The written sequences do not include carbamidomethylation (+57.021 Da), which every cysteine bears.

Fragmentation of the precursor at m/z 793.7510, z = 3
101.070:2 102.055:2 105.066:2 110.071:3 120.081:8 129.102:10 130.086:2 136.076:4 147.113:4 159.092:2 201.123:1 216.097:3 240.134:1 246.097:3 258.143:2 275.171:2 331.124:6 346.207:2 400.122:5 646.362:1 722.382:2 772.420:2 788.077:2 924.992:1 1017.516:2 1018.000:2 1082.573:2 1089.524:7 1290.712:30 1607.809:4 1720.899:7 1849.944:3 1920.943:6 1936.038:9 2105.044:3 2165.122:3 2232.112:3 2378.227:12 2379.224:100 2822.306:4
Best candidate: SQDLSKIMADIRAQYEALAQK - 0.99
PTMs: none; Calculated mass: 2378.2264 Da; Precursor mass error: +2.0 ppm; Share of listed intensity explained: 77%; Bond coverage: 10 of 20; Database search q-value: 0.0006; Source protein: Keratin, type I cytoskeletal 18 (Krt18, P05784); Residues: 235-255; Precursor neutral mass: 2378.231 Da; Residues whose order the peaks leave open: S1-Q2, K6-I7, M8-D10, I11-A17
Interpreted peaks: Imm-Q = 101.070 | Imm-E = 102.055 | y1-H2O = 129.102 | y1-NH3 = 130.086 | Imm-Y = 136.076 | y1 = 147.113 | b2 = 216.097 | y2-NH3 = 258.143 | y2 = 275.171 | b3 = 331.124 | y3 = 346.207 | b7 = 772.420 | precursor-NH3^3 = 788.077 | y16^2 = 924.992 | b18^2 = 1017.516 | y19^2 = 1082.573 | b10 = 1089.524 | y11 = 1290.712 | y14 = 1607.809 | b17 = 1920.943 | y17 = 1936.038 | b19 = 2105.044 | precursor = 2379.224

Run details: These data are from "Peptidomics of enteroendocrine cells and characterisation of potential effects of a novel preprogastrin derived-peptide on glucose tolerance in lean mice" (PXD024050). This sample is of Mus musculus origin. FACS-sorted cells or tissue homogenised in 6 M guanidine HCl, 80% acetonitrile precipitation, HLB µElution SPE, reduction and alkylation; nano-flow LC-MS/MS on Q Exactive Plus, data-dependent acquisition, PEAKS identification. Peptides were generated by digestion with trypsin.